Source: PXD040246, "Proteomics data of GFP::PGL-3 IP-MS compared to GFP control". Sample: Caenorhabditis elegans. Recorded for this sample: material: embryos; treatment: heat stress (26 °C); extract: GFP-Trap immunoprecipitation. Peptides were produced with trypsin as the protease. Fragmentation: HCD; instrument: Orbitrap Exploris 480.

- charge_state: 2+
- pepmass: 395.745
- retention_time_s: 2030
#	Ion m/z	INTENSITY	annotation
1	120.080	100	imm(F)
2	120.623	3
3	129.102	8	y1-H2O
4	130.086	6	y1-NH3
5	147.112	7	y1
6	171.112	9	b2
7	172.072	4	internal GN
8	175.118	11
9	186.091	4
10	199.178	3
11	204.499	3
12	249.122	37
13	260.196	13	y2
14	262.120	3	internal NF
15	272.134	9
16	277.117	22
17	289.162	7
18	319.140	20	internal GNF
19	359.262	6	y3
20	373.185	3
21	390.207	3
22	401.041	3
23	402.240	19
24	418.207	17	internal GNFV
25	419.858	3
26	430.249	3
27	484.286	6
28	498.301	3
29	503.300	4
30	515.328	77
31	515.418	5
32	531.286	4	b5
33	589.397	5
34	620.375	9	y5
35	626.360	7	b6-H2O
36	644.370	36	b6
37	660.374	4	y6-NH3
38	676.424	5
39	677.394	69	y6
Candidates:
  IGNFVIK | 45%
  LGNFVLK | 45%